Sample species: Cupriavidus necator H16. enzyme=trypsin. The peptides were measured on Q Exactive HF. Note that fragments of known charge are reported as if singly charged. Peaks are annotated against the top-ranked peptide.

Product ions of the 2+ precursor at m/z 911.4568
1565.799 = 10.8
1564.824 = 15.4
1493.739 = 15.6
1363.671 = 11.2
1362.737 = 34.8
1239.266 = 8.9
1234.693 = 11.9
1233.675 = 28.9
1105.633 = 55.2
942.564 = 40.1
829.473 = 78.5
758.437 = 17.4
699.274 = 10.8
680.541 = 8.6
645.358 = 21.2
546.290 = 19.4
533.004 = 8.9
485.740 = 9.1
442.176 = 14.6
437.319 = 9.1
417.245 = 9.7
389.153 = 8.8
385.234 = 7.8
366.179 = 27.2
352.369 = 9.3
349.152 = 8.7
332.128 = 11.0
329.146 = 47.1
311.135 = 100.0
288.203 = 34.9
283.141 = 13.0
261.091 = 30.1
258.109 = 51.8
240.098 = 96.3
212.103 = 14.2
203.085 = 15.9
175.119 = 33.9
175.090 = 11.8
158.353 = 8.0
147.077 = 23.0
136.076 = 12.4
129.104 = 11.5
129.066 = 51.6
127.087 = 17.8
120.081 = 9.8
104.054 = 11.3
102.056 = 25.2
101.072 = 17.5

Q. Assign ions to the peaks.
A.
175.119 y1
288.203 y2
417.245 y3
546.290 y4
645.358 y5
758.437 y6
829.473 y7
942.564 y8
1105.633 y9
1233.675 y10
1362.737 y11
1493.739 y12
1564.824 y13
258.109 b2
329.146 b3
240.098 b2-H2O
311.135 b3-H2O
442.176 b4-H2O
699.274 b6-H2O
102.056 a1
175.090 internal AM-CO
203.085 internal AM
261.091 internal ME
332.128 internal AME
101.072 imm. Q
104.054 imm. M
136.076 imm. Y

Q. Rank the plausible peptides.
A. EQAMEQYIALVEELR
Chance of being right: 99%

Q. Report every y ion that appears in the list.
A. y1, y2, y3, y4, y5, y6, y7, y8, y9, y10, y11, y12 and y13.